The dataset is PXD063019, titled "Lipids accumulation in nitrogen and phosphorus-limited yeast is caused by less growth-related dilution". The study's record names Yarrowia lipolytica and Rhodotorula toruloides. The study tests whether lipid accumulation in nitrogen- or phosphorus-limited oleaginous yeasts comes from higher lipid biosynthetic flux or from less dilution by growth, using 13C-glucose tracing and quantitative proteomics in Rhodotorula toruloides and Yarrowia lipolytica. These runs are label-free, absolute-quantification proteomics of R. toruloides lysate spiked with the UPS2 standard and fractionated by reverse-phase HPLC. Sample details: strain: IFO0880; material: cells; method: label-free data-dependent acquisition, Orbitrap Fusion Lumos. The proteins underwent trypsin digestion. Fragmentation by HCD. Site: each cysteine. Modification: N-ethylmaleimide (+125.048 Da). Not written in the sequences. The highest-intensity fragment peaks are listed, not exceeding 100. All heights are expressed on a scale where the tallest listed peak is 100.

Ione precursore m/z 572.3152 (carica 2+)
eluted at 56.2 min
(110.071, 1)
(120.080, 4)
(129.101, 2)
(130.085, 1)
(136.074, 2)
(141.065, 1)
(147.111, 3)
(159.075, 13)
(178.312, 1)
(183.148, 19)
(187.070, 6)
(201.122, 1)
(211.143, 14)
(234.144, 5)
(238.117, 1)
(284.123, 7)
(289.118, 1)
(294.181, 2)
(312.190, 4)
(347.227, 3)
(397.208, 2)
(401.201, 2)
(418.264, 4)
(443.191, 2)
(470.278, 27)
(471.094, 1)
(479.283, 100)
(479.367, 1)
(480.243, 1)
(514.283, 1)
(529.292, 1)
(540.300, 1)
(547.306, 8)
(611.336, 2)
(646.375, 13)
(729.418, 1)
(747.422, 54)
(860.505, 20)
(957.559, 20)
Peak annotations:
129.101 y1-18
130.085 y1-17
147.111 y1
159.075 a2
183.148 int. PL-28
187.070 b2
201.122 int. TV
211.143 int. PL
234.144 y2
284.123 b3
294.181 int. PLT-18
312.190 int. PLT
347.227 y3
397.208 b4
401.201 int. TVEA
418.264 y4
470.278 y9-18^2
479.283 y9^2
480.243 b5-18
529.292 y5-18
540.300 int. PLTVE
547.306 y5
611.336 int. PLTVEA
646.375 y6
729.418 y7-18
747.422 y7
860.505 y8
957.559 y9
Proposed sequence: DAPLTVEALSK [0.99]
Modifications: none
Elemental formula: C50H86N12O18
Theoretical neutral mass: 1142.6183 Da
Precursor error: -2.1 ppm
Matched intensity: 95%
Precursor neutral mass: 1142.616 Da
Order not fixed by the main ion series: D1-A2